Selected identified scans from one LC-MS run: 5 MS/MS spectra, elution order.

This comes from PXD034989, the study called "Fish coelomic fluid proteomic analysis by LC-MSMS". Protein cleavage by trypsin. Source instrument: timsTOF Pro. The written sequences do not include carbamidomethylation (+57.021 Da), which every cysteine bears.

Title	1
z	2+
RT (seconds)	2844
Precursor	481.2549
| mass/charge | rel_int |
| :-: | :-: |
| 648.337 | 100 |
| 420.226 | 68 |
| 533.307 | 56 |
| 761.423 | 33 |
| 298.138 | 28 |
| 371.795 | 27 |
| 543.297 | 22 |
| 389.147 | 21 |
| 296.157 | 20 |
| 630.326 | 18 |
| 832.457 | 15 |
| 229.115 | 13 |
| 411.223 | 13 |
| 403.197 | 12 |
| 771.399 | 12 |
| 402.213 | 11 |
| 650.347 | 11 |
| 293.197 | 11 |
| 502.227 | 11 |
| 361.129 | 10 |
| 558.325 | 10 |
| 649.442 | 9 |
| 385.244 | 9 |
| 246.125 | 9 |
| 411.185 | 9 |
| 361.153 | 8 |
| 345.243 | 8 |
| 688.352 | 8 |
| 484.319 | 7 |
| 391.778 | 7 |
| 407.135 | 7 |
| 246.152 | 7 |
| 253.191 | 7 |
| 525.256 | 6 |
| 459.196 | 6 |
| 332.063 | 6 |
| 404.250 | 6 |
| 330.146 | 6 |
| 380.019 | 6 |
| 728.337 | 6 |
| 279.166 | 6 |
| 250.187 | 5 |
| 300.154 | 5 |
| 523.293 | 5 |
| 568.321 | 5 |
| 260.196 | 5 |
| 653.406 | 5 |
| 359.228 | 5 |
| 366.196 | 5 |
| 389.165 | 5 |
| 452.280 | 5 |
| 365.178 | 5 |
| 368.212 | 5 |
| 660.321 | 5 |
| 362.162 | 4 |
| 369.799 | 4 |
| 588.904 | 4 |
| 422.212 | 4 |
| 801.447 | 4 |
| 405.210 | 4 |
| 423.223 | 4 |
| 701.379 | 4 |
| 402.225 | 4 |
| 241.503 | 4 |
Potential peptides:
1. EALDLCLK (0.99)
Modified residues: only the fixed ones; Precursor mass error: +0.2 ppm; Residues whose order the peaks leave open: L7-K8
Fragment annotation:
229.115  int. LD
260.196  y(2)
296.157  b(3)-H2O
300.154  int. ALD
389.147  int. DLC
402.213  y(3)-H2O
403.197  y(3)-NH3
411.185  b(4)-H2O
420.226  y(3)
533.307  y(4)
630.326  y(5)-H2O
648.337  y(5)
761.423  y(6)
832.457  y(7)

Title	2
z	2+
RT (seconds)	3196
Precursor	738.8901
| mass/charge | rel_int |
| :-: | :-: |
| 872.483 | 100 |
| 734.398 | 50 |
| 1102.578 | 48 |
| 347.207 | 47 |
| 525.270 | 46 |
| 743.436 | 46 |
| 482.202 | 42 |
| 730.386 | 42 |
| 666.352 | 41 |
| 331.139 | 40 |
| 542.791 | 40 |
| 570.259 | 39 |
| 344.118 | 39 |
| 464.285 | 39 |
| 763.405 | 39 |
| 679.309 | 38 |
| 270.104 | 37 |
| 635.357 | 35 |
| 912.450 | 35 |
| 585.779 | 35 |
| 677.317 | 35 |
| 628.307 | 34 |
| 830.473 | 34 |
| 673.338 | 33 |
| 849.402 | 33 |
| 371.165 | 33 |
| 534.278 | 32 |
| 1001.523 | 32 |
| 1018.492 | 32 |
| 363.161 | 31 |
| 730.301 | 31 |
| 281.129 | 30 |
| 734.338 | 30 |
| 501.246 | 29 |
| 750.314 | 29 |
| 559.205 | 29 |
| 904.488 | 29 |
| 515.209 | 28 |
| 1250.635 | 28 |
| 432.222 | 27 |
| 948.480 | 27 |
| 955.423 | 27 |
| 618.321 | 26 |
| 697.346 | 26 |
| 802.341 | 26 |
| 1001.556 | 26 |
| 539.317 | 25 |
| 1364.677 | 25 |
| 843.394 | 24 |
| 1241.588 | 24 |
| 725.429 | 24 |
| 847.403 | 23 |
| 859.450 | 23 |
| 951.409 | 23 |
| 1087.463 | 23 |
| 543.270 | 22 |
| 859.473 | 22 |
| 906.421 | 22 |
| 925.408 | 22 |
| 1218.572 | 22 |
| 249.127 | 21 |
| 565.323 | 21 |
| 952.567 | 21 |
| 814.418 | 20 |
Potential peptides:
1. LGGFTEEQQNILK (0.85)
2. other (0.15)
Modified residues: none; Precursor mass error: +2.5 ppm; Residues whose order the peaks leave open: L1-F4, Q8-K13
Fragment annotation:
371.165  int. QQN
515.209  int. EEQQ
542.791  y(9)-H2O^2+
543.270  y(9)-NH3^2+
673.338  y(12)-H2O^2+
730.386  precursor-NH3^2+
734.338  b(7)
743.436  y(6)
872.483  y(7)
1001.523  y(8)
1087.463  b(10)-NH3
1102.578  y(9)

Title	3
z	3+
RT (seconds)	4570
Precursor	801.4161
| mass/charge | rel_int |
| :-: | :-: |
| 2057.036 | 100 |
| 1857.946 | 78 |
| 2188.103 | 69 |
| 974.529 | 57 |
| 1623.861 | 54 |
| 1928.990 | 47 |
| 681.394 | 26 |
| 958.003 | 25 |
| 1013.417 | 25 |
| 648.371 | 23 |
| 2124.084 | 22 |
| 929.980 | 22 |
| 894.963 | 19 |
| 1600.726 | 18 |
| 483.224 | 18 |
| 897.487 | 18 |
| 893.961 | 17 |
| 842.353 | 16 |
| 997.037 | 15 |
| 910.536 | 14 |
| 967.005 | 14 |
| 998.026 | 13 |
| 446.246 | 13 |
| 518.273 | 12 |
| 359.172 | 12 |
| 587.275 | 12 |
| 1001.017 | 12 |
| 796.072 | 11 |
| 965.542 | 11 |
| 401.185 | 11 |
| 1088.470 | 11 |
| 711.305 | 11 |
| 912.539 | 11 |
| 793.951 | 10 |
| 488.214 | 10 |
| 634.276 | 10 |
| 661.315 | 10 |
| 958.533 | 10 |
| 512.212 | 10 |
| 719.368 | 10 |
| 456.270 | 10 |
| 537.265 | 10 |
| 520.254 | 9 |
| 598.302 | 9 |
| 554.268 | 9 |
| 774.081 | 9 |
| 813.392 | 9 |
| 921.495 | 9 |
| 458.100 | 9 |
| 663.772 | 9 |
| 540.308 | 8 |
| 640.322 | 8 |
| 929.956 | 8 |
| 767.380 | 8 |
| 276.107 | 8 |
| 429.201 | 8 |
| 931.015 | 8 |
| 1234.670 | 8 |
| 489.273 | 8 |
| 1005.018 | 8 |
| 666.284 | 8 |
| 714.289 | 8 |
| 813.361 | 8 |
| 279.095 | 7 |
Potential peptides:
1. TLMGAAAYNYIMKPAASGALIM(+15.99)K (0.90)
Modified residues: oxidation on M22; Precursor mass error: +2.4 ppm; Protein match: Vitellogenin (LOC100136426, A0A1S3P927); Position in protein: 213-235; Residues whose order the peaks leave open: T1-L2, G4-A5, N9-K13, P14-S17, G18-K23
Fragment annotation:
512.212  int. AYNY
598.302  b(7)-H2O
648.371  y(6)
893.961  y(16)^2+
910.536  y(10)-CH4SO
974.529  y(10)
1623.861  y(15)
1857.946  y(17)
1928.990  y(18)
2057.036  y(20)
2124.084  y(21)-CH4SO
2188.103  y(21)

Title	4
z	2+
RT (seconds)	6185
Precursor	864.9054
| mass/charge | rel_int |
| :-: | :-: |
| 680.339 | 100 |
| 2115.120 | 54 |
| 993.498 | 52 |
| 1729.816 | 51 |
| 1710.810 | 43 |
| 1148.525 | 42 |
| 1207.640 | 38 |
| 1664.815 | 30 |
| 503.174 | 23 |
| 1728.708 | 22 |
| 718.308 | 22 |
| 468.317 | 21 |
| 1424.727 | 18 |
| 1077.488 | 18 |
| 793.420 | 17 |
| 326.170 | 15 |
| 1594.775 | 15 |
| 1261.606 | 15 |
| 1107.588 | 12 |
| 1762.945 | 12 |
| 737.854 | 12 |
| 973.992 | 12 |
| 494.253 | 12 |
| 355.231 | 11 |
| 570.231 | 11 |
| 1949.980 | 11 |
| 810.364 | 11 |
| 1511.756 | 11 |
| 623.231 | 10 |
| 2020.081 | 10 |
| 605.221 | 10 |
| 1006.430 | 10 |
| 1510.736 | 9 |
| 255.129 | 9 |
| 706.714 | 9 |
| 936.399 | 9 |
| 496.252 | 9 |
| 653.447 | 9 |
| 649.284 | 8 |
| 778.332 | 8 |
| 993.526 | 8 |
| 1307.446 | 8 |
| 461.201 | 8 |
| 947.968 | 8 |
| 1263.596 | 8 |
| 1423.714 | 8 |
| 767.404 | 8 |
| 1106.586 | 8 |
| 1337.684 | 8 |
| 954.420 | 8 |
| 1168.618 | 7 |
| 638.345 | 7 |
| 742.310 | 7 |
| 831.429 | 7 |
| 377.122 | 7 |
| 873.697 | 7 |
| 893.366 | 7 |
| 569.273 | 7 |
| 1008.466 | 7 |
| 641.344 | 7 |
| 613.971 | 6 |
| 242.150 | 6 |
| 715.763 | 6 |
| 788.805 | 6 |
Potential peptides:
1. M(+15.99)ASSETIEAIWAEFK (0.99)
Modified residues: oxidation on M1; Precursor mass error: -6.6 ppm; Protein match: Vitellogenin (LOC100136426, A0A1S3P927); Position in protein: 342-356; Residues whose order the peaks leave open: M1-A2, S4-E5, E8-A9, A12-K15
Fragment annotation:
494.253  y(4)
605.221  b(6)-H2O
623.231  b(6)
680.339  y(5)
718.308  b(7)-H2O
793.420  y(6)
936.399  b(9)
993.498  y(8)
1106.586  y(9)
1207.640  y(10)
1423.714  y(12)
1510.736  y(13)

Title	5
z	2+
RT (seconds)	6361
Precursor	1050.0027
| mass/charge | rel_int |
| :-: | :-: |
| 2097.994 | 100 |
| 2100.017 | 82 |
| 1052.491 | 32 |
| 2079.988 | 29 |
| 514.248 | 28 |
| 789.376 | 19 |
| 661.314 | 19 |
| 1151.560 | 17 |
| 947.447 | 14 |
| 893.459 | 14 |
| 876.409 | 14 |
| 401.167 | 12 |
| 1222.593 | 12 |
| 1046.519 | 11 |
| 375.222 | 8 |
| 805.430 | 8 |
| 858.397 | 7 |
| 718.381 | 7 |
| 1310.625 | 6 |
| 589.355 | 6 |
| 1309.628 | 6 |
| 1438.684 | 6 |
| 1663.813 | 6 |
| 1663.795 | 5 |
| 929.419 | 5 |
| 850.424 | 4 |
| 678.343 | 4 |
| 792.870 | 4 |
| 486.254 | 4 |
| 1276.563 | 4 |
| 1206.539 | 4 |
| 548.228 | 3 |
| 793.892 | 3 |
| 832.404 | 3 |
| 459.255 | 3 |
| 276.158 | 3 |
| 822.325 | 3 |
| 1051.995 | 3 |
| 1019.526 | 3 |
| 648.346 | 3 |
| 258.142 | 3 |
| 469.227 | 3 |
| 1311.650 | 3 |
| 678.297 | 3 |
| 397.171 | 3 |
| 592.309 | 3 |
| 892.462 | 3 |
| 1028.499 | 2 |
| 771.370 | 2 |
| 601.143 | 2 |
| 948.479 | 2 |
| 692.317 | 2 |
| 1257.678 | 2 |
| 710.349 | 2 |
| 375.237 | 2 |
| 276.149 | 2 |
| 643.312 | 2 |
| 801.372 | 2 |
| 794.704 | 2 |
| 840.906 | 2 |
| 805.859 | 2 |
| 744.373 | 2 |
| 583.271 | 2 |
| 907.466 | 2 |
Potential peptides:
1. DVADLFQSAVCSSETLVEK as its M+1 isotope (0.90)
Modified residues: only the fixed ones; Residues whose order the peaks leave open: D1-D4, S13-E14, T15-L16, E18-K19
Fragment annotation:
258.142  a(3)
276.158  y(2)
375.222  y(3)
401.167  b(4)
486.254  a(5)
514.248  b(5)
589.355  y(5)
643.312  b(6)-H2O
661.314  b(6)
710.349  y(13)-H2O^2+
771.370  b(7)-H2O
789.376  b(7)
805.430  y(7)
840.906  y(15)-NH3^2+
858.397  b(8)-H2O
876.409  b(8)
892.462  y(8)
893.459  y(8) iso1
947.447  b(9)
1028.499  b(10)-H2O
1046.519  b(10)
1052.491  y(9)
1151.560  y(10)
1206.539  b(11)
1222.593  y(11)
1276.563  b(12)-NH3
1309.628  y(12)
1310.625  y(12) iso1
2097.994  precursor